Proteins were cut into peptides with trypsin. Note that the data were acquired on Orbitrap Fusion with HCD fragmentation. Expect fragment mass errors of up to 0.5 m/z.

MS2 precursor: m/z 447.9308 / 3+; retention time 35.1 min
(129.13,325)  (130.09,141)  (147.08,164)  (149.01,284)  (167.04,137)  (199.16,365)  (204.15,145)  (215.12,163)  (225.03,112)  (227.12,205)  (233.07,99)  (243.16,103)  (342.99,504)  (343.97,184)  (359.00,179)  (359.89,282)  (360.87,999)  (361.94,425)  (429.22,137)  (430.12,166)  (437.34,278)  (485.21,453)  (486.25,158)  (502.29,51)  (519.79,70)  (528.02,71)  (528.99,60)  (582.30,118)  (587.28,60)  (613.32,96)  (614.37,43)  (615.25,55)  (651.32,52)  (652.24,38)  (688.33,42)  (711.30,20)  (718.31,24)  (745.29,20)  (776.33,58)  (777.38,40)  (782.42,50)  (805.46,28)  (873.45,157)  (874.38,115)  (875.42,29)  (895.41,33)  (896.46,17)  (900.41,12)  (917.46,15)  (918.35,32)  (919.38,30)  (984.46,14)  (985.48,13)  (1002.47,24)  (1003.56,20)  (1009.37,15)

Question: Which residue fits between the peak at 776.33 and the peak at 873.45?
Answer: Gap 97.12: proline (P), residue mass 97.05.

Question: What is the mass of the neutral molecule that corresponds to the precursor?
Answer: 1340.771 Da, i.e. (m/z − 1.00728) × 3.

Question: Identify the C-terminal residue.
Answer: Residue: lysine (K).

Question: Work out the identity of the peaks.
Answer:
485.21 → y5
199.16 → a2
129.13 → y1-H2O
437.34 → y8++
227.12 → b2
147.08 → y1
486.25 → y5 M+1
873.45 → y8
204.15 → y2
429.22 → b7++
243.16 → y5++
613.32 → y6
776.33 → y7
614.37 → y6 M+1
1002.47 → y9
711.30 → b6-H2O

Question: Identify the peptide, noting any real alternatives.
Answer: LLLEPYKPPSGK (0.99)

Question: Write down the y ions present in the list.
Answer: y1, y2, y5, y6, y7, y8 and y9.